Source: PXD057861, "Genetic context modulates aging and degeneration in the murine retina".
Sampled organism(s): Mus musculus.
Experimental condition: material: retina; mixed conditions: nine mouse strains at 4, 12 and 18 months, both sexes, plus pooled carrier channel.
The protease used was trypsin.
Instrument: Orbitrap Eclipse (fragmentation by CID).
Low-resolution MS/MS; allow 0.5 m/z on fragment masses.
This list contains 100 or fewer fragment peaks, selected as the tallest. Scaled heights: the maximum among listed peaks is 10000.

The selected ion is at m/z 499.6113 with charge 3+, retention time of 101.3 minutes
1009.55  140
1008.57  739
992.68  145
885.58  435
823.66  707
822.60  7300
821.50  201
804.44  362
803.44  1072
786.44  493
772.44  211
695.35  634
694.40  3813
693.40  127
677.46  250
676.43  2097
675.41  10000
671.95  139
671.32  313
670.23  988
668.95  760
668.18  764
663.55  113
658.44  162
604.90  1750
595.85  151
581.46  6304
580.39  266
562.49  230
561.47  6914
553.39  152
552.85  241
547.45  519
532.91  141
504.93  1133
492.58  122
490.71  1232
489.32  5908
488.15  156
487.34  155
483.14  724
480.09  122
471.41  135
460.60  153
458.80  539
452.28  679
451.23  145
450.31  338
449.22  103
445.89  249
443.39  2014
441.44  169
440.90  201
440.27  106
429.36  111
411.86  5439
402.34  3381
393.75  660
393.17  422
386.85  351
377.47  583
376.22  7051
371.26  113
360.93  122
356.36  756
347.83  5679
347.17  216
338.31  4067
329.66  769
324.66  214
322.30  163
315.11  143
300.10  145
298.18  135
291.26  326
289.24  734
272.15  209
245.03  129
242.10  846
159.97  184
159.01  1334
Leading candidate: (tmtpro)-FEIQWISNR (99%)
Modified residues: a TMTpro tag on the N-terminus
Formula: C63[13C]7H106N16[15N]2O18
Calculated mass: 1495.8108 Da
Share of listed intensity explained: 78%
Bonds covered: 7 of 8
Protein match: Peripherin-2 (Prph2, P15499)
Location: 175-183
Neutral mass: 1495.812 Da
Termini: one end was not made by the enzyme
Assignments: 159.01 is immonium W, 272.15 is y2-NH3, 289.24 is y2, 338.31 is y5 2+, 347.83 is b3 2+, 376.22 is y3, 402.34 is y6 2+, 411.86 is b4 2+, 452.28 is b1, 458.80 is y7 2+, 489.32 is y4, 504.93 is b5 2+, 561.47 is b6 2+, 581.46 is b2, 604.90 is b7 2+, 675.41 is y5, 694.40 is b3, 695.35 is b3 iso1, 786.44 is y6-NH3, 803.44 is y6, 822.60 is b4, 823.66 is b4 iso1, 1008.57 is b5, 1009.55 is b5 iso1